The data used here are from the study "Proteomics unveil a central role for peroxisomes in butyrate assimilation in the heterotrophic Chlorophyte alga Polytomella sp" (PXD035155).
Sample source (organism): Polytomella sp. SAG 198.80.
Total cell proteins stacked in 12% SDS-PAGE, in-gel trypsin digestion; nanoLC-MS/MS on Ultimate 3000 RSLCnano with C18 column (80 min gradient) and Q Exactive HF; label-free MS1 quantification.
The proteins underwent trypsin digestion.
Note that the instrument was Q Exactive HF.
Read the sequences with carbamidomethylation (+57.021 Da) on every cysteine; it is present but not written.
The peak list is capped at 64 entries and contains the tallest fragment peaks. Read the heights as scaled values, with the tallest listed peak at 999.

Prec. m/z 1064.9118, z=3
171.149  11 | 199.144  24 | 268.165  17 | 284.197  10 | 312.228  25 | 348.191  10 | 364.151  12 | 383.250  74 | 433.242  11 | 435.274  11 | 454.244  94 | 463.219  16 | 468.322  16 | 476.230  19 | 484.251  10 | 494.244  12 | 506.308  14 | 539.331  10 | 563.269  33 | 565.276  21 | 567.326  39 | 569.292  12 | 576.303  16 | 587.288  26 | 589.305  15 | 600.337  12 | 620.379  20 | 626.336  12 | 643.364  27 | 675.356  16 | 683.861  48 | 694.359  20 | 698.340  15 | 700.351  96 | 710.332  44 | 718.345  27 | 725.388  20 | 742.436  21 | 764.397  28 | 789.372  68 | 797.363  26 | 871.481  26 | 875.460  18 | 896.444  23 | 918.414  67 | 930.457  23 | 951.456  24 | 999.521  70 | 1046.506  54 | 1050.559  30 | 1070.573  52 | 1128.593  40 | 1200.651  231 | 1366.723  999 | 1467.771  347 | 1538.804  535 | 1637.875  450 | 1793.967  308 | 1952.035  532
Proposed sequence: VVIAYEPVWAIGTGVVATPAQAQEVHAFLR - high
Modifications: none | Elemental formula: C149H230N38O40 | Calculated mass: 3191.7132 Da | Error: +0.1 ppm | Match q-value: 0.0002 | Protein match: Plastid triose phosphate isomerase (A6XGS7) | Position in protein: 194-223 | Precursor neutral mass: 3191.714 Da | Residues whose order the peaks leave open: A4-I11, G12-T13, G14-V15, P19-Q21, A22-E24, F28-R30
Fragment annotation: 171.15 a2; 199.14 b2; 284.20 int. VIA; 312.23 b3; 348.19 int. IAY; 364.15 int. AYE; 435.27 y3; 454.24 int. PVWA; 506.31 y4; 567.33 int. PVWAI; 626.34 y5-NH3; 643.36 y5; 675.36 y12-NH3 2+; 683.86 y12 2+; 725.39 y13-H2O 2+; 742.44 y6; 1070.57 y9; 1366.72 y12; 1467.77 y13; 1538.80 y14; 1637.88 y15; 1793.97 y17; 1952.04 y19